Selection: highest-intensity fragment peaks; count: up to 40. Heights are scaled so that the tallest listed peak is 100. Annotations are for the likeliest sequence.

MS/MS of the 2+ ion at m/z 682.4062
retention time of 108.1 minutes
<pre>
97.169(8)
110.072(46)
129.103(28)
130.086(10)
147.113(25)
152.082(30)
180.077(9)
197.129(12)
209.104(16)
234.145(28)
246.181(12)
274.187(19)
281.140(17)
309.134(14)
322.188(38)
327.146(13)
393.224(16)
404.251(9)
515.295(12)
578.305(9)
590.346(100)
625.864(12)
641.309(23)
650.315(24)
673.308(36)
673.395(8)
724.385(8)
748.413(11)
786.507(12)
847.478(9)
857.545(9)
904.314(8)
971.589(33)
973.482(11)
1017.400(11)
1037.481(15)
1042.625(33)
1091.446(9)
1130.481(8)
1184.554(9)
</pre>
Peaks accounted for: 147.113 y1 | 246.181 y2 | 404.251 y4 | 786.507 y8 | 857.545 y9 | 971.589 y10 | 1042.625 y11 | 590.346 y12^2+ | 625.864 y13^2+ | 322.188 b3 | 393.224 b4 | 578.305 b6 | 748.413 b8 | 847.478 b9 | 129.103 y1-H2O | 130.086 y1-NH3 | 515.295 b11-H2O^2+ | 673.395 prec-H2O^2+ | 209.104 int AH | 110.072 immonium H
Top candidate: LAHANAAVVLSAVK
Assignment confidence: high
Modifications: none
Molecular formula: C61H106N18O17
Error: -0.4 ppm
Intensity explained: 59%
Backbone bonds with an ion: 11 of 13
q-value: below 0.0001
Protein match: AP complex subunit beta (AP-1-2beta, Q24253)
Protein's organism: Drosophila melanogaster
Precursor neutral mass: 1362.798 Da
Order taken from the database: A7-V8, S11-A12

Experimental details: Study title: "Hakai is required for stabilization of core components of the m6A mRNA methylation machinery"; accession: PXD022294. The analysed material came from Drosophila melanogaster. Sample details: strain: S2R+; material: cells; genotype: control knockdown (lacZ dsRNA). Peptides were generated by digestion with trypsin. Spectra were recorded on Q Exactive Plus using HCD fragmentation.